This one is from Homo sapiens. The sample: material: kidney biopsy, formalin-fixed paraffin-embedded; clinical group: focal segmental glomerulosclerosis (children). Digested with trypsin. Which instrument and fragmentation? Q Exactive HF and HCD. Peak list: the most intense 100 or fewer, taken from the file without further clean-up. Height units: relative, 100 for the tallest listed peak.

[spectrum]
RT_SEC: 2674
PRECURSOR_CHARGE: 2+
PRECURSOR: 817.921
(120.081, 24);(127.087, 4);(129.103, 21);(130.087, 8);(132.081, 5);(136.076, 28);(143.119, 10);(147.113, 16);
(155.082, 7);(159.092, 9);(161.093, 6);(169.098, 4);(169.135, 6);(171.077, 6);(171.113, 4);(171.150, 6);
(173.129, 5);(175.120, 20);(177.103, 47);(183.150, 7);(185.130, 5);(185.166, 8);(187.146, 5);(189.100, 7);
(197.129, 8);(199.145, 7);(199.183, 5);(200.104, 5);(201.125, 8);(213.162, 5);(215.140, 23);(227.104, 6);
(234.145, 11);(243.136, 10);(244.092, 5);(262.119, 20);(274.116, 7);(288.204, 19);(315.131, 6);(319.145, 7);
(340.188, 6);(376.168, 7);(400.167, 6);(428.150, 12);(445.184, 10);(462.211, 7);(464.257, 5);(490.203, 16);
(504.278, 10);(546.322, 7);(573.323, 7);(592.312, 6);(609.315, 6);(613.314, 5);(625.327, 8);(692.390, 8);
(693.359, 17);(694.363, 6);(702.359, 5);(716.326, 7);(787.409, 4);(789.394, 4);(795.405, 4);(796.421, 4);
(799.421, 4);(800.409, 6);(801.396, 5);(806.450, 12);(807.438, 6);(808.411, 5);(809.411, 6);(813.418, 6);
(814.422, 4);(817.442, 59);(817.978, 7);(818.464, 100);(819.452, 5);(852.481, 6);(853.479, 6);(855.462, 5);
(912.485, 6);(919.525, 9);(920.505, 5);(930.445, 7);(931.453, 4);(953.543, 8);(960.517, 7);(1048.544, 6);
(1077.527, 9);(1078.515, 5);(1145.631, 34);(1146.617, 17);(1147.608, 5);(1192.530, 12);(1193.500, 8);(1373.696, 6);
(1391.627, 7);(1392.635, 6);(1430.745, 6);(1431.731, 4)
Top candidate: [Carbamidomethyl]-FGGGNPELLTQMVSK
Estimated confidence: 0.90
Theoretical neutral mass: 1633.8134 Da | Matched intensity: 30% | Bond coverage: 12 of 14 | Protein match: Trifunctional enzyme subunit alpha, mitochondrial (HADHA, P40939) | Protein positions: 611-625 | Protein's organism: Homo sapiens | Measured neutral mass: 1633.827 Da | Order not shown by the fragments: P6-E7, M12-V13
Ions assigned: [(147.113, "y1"), (234.145, "y2"), (464.257, "y4"), (592.312, "y5"), (693.359, "y6"), (806.450, "y7"), (919.525, "y8"), (1145.631, "y10"), (573.323, "y10²⁺"), (1373.696, "y13"), (1430.745, "y14"), (262.119, "b2"), (319.145, "b3"), (376.168, "b4"), (490.203, "b5"), (129.103, "y1-H2O"), (130.087, "y1-NH3"), (177.103, "a1"), (462.211, "a5"), (809.411, "prec-NH3²⁺"), (340.188, "internal PEL"), (120.081, "imm. F"), (694.363, "y6 iso1")]